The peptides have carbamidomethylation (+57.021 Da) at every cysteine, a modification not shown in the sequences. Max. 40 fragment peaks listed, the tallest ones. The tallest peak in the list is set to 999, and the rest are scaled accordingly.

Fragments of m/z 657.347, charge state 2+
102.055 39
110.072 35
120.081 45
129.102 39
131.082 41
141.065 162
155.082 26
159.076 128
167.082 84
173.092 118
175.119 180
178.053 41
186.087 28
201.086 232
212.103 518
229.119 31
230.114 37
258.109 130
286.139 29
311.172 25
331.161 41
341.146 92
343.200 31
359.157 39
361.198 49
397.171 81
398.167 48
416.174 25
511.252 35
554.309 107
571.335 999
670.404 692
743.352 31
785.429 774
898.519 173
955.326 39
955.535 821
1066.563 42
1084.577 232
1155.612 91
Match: GTAEGLDVPLWR (near certain, 99%)
Calculated mass: 1312.6776 Da | Bond coverage: 9 of 11 | Source protein: SIS domain-containing protein (RAM_14580, A0A9R0NVG4) | Neutral mass: 1312.679 Da
Peak annotations: 175.119 y1, 361.198 y2, 571.335 y4, 670.404 y5, 785.429 y6, 898.519 y7, 955.535 y8, 1084.577 y9, 1155.612 y10, 159.076 b2, 230.114 b3, 359.157 b4, 416.174 b5, 743.352 b8, 554.309 y4-NH3, 1066.563 y9-H2O, 141.065 b2-H2O, 212.103 b3-H2O, 341.146 b4-H2O, 398.167 b5-H2O, 511.252 b6-H2O, 131.082 a2, 331.161 a4, 155.082 internal TA-H2O, 173.092 internal TA, 201.086 internal AE, 229.119 internal LD, 258.109 internal AEG, 286.139 internal GLD, 102.055 imm E

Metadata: The biological source of the sample is Amycolatopsis mediterranei S699. The proteins had been digested by trypsin. MS instrument: Q Exactive.